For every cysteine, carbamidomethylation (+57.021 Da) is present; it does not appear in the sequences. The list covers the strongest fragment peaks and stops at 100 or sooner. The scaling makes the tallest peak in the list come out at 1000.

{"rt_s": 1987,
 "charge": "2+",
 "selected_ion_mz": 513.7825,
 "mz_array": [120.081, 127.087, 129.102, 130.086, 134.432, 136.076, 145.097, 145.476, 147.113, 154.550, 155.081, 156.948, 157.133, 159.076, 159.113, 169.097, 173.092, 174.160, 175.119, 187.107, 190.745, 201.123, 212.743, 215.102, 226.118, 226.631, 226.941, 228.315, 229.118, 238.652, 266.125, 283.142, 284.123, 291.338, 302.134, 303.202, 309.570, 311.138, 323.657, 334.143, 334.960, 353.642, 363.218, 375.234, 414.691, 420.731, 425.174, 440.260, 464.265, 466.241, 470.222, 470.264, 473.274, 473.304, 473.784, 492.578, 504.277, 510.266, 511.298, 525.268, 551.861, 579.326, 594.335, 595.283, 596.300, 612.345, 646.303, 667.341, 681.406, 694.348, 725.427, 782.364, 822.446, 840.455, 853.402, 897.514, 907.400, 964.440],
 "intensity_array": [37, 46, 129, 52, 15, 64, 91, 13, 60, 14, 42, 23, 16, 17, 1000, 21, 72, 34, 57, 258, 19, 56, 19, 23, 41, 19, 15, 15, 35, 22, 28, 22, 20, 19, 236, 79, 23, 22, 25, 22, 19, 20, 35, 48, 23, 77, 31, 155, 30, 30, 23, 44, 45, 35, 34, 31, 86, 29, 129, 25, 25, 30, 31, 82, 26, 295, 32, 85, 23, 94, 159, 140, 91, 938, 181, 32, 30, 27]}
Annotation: {"147.113": "y1+ +K", "303.202": "y3+ +GV", "440.260": "y4+ +H", "511.298": "y5+ +A", "612.345": "y6+ +T", "725.427": "y7+ +L", "363.218": "y7++", "840.455": "y8+ +D", "420.731": "y8++", "470.264": "y9++ +V", "187.107": "b2+ +SV", "302.134": "b3+ +D", "129.102": "y1-H2O+", "130.086": "y1-NH3+", "594.335": "y6-H2O+", "822.446": "y8-H2O+", "169.097": "b2-H2O+", "284.123": "b3-H2O+", "159.113": "a2+", "145.097": "int(TA-CO)", "155.081": "int(TA-H2O)", "173.092": "int(TA)", "201.123": "int(DL-CO)", "215.102": "int(VD)", "229.118": "int(DL)", "266.125": "int(AHG)"}
Candidate: SVDLTAHGVK, confident
PTMs: none; Theoretical neutral mass: 1025.5506 Da; Intensity explained: 68%; Backbone bonds with an ion: 8 of 9; Organism: Candida albicans; Observed mass: 1025.550 Da; Order not shown by the fragments: G8-V9

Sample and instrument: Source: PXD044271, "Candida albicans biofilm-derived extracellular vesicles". The sample comes from Candida albicans. Sample details: strain: SC5314; material: biofilm-derived extracellular vesicles; medium: RPMI 1640 with HEPES; time: 48 h biofilm growth. The proteins were cleaved with trypsin. Spectrometer: Q Exactive HF.